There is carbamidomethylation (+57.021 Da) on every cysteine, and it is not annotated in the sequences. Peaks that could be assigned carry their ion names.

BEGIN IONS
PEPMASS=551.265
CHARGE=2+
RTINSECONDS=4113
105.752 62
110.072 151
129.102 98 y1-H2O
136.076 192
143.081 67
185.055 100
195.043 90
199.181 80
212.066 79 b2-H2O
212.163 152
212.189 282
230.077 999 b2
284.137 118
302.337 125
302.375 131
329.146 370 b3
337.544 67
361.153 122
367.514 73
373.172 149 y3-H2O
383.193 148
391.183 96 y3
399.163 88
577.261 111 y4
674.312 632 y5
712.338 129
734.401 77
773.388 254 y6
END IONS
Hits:
1. DNVVPWS(+27.99)EK: fairly confident
Mods: formylation on S7 | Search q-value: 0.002 | From protein: Mitochondrial 2-methylisocitrate lyase ICL2 (ICL2, Q12031) | Residues: 302-310 | Neutral mass: 1100.515 Da | Residues whose order the peaks leave open: D1-N2, S7-K9

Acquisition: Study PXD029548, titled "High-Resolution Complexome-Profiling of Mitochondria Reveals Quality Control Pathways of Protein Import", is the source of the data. The sample derives from Saccharomyces cerevisiae. Mitochondria (1 mg) isolated by differential centrifugation, solubilised in 1% digitonin, separated by blue native gradient PAGE, cryo-sliced (300 µm); slices digested and analysed by LC-MS/MS on an Orbitrap Exploris 480. Recorded for this sample: material: isolated mitochondria; extract: digitonin-solubilised protein complexes, blue native gel slice; fraction: gel slice 113. The digest was prepared with trypsin. MS/MS acquired on Orbitrap Exploris 480.